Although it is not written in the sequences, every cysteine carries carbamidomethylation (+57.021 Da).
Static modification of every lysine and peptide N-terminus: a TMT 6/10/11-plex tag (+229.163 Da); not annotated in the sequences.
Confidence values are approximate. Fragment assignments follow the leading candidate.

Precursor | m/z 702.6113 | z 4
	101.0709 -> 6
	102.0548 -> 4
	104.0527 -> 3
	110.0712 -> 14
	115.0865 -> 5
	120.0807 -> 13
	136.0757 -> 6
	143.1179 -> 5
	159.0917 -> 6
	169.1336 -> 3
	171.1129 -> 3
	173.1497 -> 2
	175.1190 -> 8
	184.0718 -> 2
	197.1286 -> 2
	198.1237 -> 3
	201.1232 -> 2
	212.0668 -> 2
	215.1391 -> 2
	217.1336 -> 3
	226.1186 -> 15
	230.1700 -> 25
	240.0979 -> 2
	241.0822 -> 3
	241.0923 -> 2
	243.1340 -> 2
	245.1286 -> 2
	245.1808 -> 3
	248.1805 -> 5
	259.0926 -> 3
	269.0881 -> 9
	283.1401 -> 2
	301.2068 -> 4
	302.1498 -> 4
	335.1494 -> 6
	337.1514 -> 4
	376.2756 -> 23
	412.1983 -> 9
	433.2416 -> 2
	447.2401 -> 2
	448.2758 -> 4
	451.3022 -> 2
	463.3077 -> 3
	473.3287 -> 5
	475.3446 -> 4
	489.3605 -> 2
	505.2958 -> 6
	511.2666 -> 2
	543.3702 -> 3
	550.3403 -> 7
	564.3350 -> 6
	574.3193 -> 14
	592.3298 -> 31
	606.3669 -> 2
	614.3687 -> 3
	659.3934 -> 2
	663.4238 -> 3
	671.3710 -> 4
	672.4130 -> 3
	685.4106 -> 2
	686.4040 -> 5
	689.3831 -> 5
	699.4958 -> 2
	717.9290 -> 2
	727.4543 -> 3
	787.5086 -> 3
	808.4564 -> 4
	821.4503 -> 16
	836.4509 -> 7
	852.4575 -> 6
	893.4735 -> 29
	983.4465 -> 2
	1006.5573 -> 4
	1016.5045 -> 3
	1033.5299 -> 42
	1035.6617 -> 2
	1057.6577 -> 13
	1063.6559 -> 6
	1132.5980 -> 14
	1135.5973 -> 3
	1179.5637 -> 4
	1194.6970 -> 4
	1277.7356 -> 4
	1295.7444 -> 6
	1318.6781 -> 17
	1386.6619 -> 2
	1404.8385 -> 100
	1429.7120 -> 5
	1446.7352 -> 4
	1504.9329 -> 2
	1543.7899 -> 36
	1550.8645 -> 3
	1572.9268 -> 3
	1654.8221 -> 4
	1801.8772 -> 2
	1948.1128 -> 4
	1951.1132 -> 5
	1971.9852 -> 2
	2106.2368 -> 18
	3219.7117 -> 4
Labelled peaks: y1 +R (175.12), y2 +C (335.15), y4 +KE (821.45), y6 +PD (1033.53), y7 +V (1132.60), y8 +W (1318.68), y9 +Q (1446.74), y10 +P (1543.79), y12 +EE (1801.88), y14 +GL (1971.99), b1 +A (301.21), b2 +F (448.28), b3 +G (505.30), b4 +S (592.33), b5 +P (689.38), b6 +F (836.45), b7 +G (893.47), b8 +L (1006.56), b9 +E (1135.60), y6-NH3 (1016.50), y9-NH3 (1429.71), y11-H2O (1654.82), b4-H2O (574.32), b5-H2O (671.37), a4 (564.34), a6 (808.46), int PFG (302.15), int PQW (412.20), int PQWV (511.27), immonium Q (101.07), immonium E (102.05), immonium F (120.08), immonium W (159.09), whole tag (230.17)
Leading candidate: AFGSPFGLEEPQWVPDKECR
Estimated probability: 0.99
Modified residues: only the fixed ones
Molecular formula: C122[13C]8H193N29[15N]2O36S
Monoisotopic mass: 2806.4154 Da
Share of listed intensity explained: 48%
Bonds covered: 17 of 19
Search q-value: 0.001
Organism: Homo sapiens
Neutral mass: 2806.416 Da
Order not fixed by the main ion series: P15-D16, K17-E18

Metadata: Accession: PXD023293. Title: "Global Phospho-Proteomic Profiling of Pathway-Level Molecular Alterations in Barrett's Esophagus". The origin of the sample is Homo sapiens. Recorded for this sample: material: esophageal biopsy; multiplexed: Barrett's esophagus, paired adjacent normal and non-Barrett's control biopsies. The sample was digested using trypsin. What were the spectra measured on? Q Exactive HF-X. Where isotope peaks gave a fragment's charge, it was converted to its singly charged m/z.